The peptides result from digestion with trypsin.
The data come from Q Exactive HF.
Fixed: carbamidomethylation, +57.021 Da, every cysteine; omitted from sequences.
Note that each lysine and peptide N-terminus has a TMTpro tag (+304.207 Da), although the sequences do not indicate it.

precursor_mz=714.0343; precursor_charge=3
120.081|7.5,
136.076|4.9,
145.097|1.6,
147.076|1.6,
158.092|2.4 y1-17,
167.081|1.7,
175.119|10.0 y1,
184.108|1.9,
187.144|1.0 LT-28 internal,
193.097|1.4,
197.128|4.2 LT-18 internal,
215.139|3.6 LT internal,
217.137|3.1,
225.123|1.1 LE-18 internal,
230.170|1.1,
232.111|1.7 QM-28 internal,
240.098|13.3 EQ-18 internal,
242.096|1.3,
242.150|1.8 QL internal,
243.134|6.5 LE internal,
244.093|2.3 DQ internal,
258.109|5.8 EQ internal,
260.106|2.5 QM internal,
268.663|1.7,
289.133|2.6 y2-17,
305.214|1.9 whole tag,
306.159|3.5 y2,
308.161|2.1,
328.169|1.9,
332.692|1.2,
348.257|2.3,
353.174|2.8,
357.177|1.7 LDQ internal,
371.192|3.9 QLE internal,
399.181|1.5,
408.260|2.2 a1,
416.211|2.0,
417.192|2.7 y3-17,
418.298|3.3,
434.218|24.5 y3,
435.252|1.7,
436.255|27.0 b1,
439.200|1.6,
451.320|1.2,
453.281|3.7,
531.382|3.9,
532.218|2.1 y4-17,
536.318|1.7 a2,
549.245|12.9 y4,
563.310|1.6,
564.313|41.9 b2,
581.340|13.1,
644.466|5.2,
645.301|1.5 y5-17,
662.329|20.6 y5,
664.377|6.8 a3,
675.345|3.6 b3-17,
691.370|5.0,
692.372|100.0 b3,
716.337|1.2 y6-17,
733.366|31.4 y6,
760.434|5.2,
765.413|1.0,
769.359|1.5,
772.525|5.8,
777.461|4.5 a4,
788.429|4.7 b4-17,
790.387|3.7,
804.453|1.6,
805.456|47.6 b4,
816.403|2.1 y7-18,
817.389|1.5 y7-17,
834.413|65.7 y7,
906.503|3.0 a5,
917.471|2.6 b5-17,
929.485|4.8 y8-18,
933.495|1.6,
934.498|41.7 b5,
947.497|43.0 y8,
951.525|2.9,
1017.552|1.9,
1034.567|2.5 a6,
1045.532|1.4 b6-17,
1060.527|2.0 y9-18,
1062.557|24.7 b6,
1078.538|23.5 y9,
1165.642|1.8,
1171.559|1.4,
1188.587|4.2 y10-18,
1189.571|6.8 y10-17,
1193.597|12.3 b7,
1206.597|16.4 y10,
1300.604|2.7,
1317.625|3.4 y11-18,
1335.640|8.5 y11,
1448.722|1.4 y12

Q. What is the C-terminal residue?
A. R (arginine).

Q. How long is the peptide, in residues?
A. Residues: 15.

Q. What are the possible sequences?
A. MQQLEQMLTALDQMR - 0.99

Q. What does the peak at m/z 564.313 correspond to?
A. The m/z 564.313 peak is b2, meaning the first 2 residues (MQ), charge 1+.

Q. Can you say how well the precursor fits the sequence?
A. The calculated m/z comes out at 714.0343, for an error of 0.0 ppm.

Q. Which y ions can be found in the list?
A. y1, y2, y3, y4, y5, y6, y7, y8, y9, y10, y11 and y12.

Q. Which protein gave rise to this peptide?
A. Signal transducer and activator of transcription 3 (Stat3, P52631), residues 200 to 214.